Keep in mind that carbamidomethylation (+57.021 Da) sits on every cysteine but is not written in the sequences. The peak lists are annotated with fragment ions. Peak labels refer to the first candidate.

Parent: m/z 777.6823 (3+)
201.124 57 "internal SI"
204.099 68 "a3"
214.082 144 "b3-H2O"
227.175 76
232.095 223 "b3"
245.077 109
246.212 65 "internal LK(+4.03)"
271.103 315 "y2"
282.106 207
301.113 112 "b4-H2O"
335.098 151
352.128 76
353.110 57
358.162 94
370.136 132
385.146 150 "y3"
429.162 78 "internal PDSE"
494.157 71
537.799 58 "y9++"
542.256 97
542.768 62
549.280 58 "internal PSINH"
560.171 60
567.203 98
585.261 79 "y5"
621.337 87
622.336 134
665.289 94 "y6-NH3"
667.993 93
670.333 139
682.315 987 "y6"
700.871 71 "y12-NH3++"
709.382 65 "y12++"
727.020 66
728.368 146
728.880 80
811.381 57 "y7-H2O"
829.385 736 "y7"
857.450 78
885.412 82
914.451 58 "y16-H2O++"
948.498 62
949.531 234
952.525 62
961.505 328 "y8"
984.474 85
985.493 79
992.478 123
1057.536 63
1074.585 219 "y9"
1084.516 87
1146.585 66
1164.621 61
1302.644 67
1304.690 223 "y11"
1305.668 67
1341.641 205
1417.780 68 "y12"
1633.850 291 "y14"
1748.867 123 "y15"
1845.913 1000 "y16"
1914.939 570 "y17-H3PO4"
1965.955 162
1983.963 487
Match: SGSSS(+79.97)PDSEITELK(+4.03)FPSINHD
Conf.: 40%
Alternatives: SGSS(+79.97)SPDSEITELK(+4.03)FPSINHD (prob. 20%); SGS(+79.97)SSPDSEITELK(+4.03)FPSINHD (prob. 15%); SGSSSPDS(+79.97)EITELK(+4.03)FPSINHD (prob. 15%)
The site of the modification is ambiguous.
Protein: CTP synthase 1 (CTPS1, P17812)
Protein positions: 571-591
Species: Homo sapiens
Precursor neutral mass: 2330.025 Da

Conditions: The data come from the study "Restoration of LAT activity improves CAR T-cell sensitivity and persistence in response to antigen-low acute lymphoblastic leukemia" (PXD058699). The sample was obtained from Homo sapiens. The study asks why CD22BBz CAR T-cells respond poorly to antigen-low leukemia, using SILAC phosphoproteomics. CD22BBz CAR Jurkat cells were co-incubated for 15 minutes with NALM6 cells expressing wild-type or low CD22. Heavy and light CAR-Jurkat cells were mixed per replicate, with label-flip in two of four replicates. Protease: trypsin. The data come from Q Exactive HF-X. Fragment peaks have been charge-reduced to 1+ wherever their charge could be determined.